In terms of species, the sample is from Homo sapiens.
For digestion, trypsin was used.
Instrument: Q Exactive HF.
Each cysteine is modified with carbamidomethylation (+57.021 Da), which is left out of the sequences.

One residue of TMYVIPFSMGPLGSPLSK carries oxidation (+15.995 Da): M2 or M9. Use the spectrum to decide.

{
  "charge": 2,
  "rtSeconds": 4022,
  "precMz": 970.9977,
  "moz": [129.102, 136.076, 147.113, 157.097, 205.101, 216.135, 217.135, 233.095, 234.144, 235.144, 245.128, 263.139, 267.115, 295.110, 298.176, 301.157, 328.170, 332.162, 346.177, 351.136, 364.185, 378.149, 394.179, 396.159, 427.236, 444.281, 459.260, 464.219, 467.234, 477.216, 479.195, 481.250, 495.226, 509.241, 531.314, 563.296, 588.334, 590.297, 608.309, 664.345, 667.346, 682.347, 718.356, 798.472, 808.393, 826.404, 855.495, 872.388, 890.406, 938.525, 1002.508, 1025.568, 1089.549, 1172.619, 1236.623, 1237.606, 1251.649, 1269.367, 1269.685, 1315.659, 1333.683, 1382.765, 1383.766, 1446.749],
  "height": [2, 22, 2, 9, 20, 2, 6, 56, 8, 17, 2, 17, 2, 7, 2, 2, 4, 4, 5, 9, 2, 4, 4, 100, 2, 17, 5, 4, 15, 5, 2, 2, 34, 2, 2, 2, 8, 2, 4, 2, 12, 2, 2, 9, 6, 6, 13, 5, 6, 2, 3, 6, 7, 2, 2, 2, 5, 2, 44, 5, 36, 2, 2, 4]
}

With the modification on M9 there is a fit to b2 at 233.095, b3 at 396.159 and y13 at 1333.683; with it on M2 there is not. The answer is M9, corresponding to TMYVIPFSM[Oxidation]GPLGSPLSK.

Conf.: 99%
Annotated peaks: y1 (147.11), y2 (234.14), y4 (444.28), y5 (531.31), y6 (588.33), y8 (798.47), y9 (855.50), y11 (1089.55), y12 (1236.62), y13 (1333.68), y13(2+) (667.35), y14 (1446.75), b2 (233.10), b3 (396.16), b4 (495.23), b5 (608.31), y1-H2O (129.10), y2-H2O (216.14), y10-CH4SO (938.53), y11-CH4SO (1025.57), y13-CH4SO (1269.69), y13-H2O (1315.66), y14-CH4SO (1382.77), b3-H2O (378.15), b4-H2O (477.22), b5-H2O (590.30), a2 (205.10), a4 (467.23), int. PF-CO (217.14), int. YV-CO (235.14), int. PF (245.13), int. YV (263.14), int. MY-CO (267.12), int. MY (295.11), int. SPL (298.18), int. PFS (332.16), int. MYV (394.18), int. PFSM[Oxidation] (479.20), Y immonium (136.08), y14-CH4SO+i (1383.77)